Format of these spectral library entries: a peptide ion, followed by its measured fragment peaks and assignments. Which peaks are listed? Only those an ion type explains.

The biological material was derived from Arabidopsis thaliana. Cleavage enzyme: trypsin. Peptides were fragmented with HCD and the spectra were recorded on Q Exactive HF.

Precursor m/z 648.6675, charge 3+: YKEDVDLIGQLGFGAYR
670.331/1.000 "y6";
863.415/0.336 "b7";
466.241/0.334 "y4";
783.415/0.323 "y7";
968.495/0.281 "y9";
613.309/0.203 "y5";
186.087/0.179 "int(GQ)";
120.081/0.124 "F immonium";
750.331/0.111 "b6";
1161.579/0.108 "b10";
976.500/0.104 "b8";
299.171/0.084 "int(IGQ)";
951.468/0.073 "y9-NH3";
175.119/0.072 "y1";
911.475/0.070 "y8";
136.076/0.069 "Y immonium";
635.301/0.064 "b5";
338.182/0.049 "y2";
1033.519/0.047 "b9";
292.165/0.046 "b2";
409.218/0.043 "y3";
229.118/0.041 "int(DL)";
101.071/0.037 "Q immonium";
177.102/0.036 "int(GF-CO)";
432.210/0.034 "b7++";
201.123/0.033 "int(DL-CO)";
321.156/0.031 "y2-NH3";
307.157/0.030 "y5++";
171.112/0.030 "int(IG)";
653.303/0.027 "y6-NH3";
536.231/0.027 "b4";
845.404/0.025 "b7-H2O";
835.419/0.024 "a7";
129.066/0.023 "int(GA)";
732.322/0.023 "b6-H2O";
205.097/0.021 "int(GF)";
443.216/0.021 "int(DVDL)";
375.669/0.020 "b6++";
421.208/0.020 "b3";
158.093/0.020 "y1-NH3";
1081.574/0.020 "y10";
459.172/0.019 "int(EDVD)";
342.202/0.019 "int(DLI)";
344.145/0.018 "int(EDV)";
330.129/0.018 "int(DVD)"
Conf.: near certain, 99%

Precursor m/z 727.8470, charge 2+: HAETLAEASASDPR
272.172/1.000 "y2";
1183.526/0.205 "b12";
110.072/0.144 "H immonium";
209.103/0.139 "b2";
338.145/0.042 "b3";
175.120/0.033 "y1";
752.368/0.032 "b7";
632.291/0.029 "y6";
320.135/0.028 "b3-H2O";
903.408/0.028 "y9";
832.367/0.027 "y8";
623.307/0.023 "b6"
Conf.: near certain, 99%

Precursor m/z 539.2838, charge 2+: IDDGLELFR
964.474/1.000 "y8";
849.449/0.886 "y7";
734.418/0.542 "y6";
564.313/0.472 "y4";
201.124/0.408 "a2";
229.119/0.369 "b2";
435.272/0.271 "y3";
175.119/0.256 "y1";
946.459/0.131 "y8-H2O";
120.081/0.119 "F immonium";
322.188/0.119 "y2";
677.396/0.100 "y5";
401.169/0.099 "b4";
344.145/0.054 "b3";
305.161/0.042 "y2-NH3";
288.083/0.040 "int(DDG)";
243.133/0.040 "int(LE)";
102.055/0.029 "E immonium"
Conf.: near certain, 99%

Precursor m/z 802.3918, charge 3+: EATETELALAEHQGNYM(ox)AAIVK
231.097/1.000 "int(TE)";
173.092/0.847 "a2";
988.016/0.689 "y18++";
213.088/0.647 "int(TE-H2O)";
284.126/0.632 "b3-H2O";
147.113/0.577 "y1";
201.088/0.567 "b2";
203.103/0.558 "int(TE-CO)";
872.963/0.546 "y16++";
816.421/0.523 "y15++";
183.077/0.522 "b2-H2O";
129.103/0.493 "y1-H2O";
246.182/0.479 "y2";
937.482/0.460 "y17++";
982.504/0.453 "y9";
136.076/0.434 "Y immonium";
413.168/0.425 "b4-H2O";
110.072/0.254 "H immonium";
724.862/0.244 "y13++ iso1";
102.056/0.231 "a1";
780.895/0.225 "y14++";
1052.520/0.220 "y19++";
514.218/0.216 "b5-H2O";
724.361/0.199 "y13++";
1103.049/0.164 "y20++";
1129.544/0.158 "y21-H2O++";
185.129/0.158 "int(LA)";
643.267/0.156 "b6-H2O";
302.138/0.146 "b3";
756.354/0.138 "b7-H2O";
130.086/0.133 "y1-NH3";
461.191/0.122 "int(TETE)"
Conf.: near certain, 99%

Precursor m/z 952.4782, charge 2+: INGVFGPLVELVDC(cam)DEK
285.156/1.000 "b3";
1520.730/0.598 "y13";
1373.663/0.583 "y12";
1316.641/0.383 "y11";
1007.435/0.373 "y8";
356.229/0.299 "a4";
271.140/0.298 "int(NGV)";
228.134/0.264 "b2";
666.239/0.258 "y5";
384.224/0.232 "b4";
1106.508/0.178 "y9";
120.081/0.165 "F immonium";
418.207/0.164 "int(NGVF)";
551.214/0.162 "y4";
878.395/0.154 "y7";
765.306/0.144 "y6";
366.213/0.127 "b4-H2O";
267.146/0.122 "b3-H2O";
172.072/0.112 "int(NG)";
276.156/0.095 "y2";
129.102/0.095 "y1-H2O";
147.113/0.072 "y1";
943.965/0.042 "precursor-NH3++";
503.298/0.040 "a5";
367.195/0.039 "b4-NH3";
1676.823/0.034 "y15";
531.296/0.031 "b5";
211.144/0.029 "int(PL)";
659.320/0.027 "y11++ iso1";
570.307/0.026 "b6-H2O";
514.269/0.026 "b5-NH3";
760.868/0.026 "y13++";
989.421/0.026 "y8-H2O";
415.234/0.025 "int(FGPL)";
1355.650/0.024 "y12-H2O";
258.145/0.024 "y2-H2O";
304.164/0.023 "int(GVF)";
658.824/0.021 "y11++";
130.087/0.020 "y1-NH3"
Conf.: near certain, 99%

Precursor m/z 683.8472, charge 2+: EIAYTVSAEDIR
215.139/1.000 "a2";
890.457/0.941 "y8";
690.341/0.866 "y6";
136.076/0.688 "Y immonium";
288.203/0.649 "y2";
789.410/0.607 "y7";
1124.553/0.578 "y10";
314.171/0.434 "b3";
243.134/0.415 "b2";
1053.521/0.414 "y9";
296.159/0.232 "b3-H2O";
603.308/0.195 "y5";
175.119/0.181 "y1";
207.113/0.181 "int(AY-CO)";
225.123/0.137 "b2-H2O";
560.272/0.120 "b5-H2O";
235.109/0.104 "int(AY)";
336.154/0.089 "int(AYT)";
247.108/0.089 "int(YT-H2O)";
318.144/0.053 "int(AYT-H2O)";
403.228/0.052 "y3";
201.124/0.051 "int(TV)";
459.223/0.050 "b4-H2O";
265.117/0.049 "int(YT)";
532.275/0.043 "y4";
102.056/0.042 "a1"
Conf.: near certain, 99%